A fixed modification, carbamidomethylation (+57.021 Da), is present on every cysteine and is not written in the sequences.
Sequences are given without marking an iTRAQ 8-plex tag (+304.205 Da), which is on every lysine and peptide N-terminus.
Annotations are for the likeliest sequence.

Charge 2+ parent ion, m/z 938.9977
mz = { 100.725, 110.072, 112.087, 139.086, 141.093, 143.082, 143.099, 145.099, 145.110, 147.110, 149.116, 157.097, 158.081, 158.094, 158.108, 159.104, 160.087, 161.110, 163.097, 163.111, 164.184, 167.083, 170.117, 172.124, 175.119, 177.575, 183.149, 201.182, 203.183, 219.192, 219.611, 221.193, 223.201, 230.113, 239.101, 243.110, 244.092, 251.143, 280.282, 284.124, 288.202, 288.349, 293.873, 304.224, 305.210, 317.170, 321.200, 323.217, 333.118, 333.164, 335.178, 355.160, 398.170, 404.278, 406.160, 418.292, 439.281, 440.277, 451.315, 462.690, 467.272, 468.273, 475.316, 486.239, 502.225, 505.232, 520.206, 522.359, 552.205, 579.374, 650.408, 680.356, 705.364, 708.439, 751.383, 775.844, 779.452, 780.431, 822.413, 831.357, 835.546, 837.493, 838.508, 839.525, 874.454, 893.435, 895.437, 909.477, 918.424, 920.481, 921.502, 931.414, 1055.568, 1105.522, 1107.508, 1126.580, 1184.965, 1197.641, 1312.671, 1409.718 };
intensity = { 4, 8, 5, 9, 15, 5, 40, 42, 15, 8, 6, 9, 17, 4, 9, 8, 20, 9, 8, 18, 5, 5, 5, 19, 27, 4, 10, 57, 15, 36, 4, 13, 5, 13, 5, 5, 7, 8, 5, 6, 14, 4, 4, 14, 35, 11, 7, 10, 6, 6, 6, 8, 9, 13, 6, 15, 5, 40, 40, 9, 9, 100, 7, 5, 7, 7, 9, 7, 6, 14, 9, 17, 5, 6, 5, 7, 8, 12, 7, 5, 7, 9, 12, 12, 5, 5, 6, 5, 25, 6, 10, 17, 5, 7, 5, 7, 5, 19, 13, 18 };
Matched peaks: [(284.124, "internal PN[Deamidated]A"), (305.210, "intact tag"), (355.160, "internal PN[Deamidated]AA"), (406.160, "internal FEE"), (440.277, "a1"), (451.315, "y1"), (468.273, "b1"), (502.225, "internal PN[Deamidated]AAF"), (522.359, "y2"), (579.374, "y3"), (650.408, "y4"), (680.356, "b3"), (705.364, "y11²⁺"), (751.383, "b4"), (779.452, "y5"), (1055.568, "y7"), (1197.641, "y9"), (1312.671, "y10"), (1409.718, "y11")]
Assignment: YPN[Deamidated]AAFEEAGAK (prob. 0.99)
Modifications: deamidation on N3; Theoretical neutral mass: 1875.9828 Da; Precursor mass error: -1.0 ppm; Matched intensity: 30%; Cleavages seen: 10 of 11; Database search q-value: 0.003; Measured neutral mass: 1875.981 Da; Stretches of unproven order: F6-E7

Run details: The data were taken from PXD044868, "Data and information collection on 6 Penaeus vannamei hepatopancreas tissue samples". Source organism: Penaeus vannamei. Sample details: material: hepatopancreas; treatment: white spot syndrome virus infection; time: 12 h post infection. For digestion, trypsin was used. Which instrument? Q Exactive HF.